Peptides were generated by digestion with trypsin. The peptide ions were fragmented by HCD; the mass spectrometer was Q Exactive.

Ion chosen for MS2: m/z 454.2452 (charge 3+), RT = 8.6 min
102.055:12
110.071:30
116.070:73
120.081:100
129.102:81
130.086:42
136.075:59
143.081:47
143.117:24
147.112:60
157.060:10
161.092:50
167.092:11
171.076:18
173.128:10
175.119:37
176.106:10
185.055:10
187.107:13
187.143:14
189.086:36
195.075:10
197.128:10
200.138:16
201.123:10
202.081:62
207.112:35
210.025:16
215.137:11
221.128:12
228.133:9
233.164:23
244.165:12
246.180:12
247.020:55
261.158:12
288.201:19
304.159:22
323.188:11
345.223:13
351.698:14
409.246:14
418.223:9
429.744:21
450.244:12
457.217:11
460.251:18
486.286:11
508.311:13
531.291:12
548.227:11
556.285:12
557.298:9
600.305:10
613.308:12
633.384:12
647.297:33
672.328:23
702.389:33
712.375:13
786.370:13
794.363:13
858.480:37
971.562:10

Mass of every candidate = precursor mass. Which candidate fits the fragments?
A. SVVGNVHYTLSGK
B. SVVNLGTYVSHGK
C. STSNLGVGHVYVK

Option C. The number of matched b and y ions is 2 for A, 2 for B and 12 for C.

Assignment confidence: 99%
Ions assigned: 147.11 -> y1, 246.18 -> y2, 409.25 -> y3, 508.31 -> y4, 323.19 -> y5²⁺, 702.39 -> y6, 351.70 -> y6²⁺, 858.48 -> y8, 429.74 -> y8²⁺, 971.56 -> y9, 486.29 -> y9²⁺, 189.09 -> b2, 129.10 -> y1-H2O, 130.09 -> y1-NH3, 171.08 -> b2-H2O, 161.09 -> a2, 457.22 -> internal GHVY, 110.07 -> immonium H, 136.08 -> immonium Y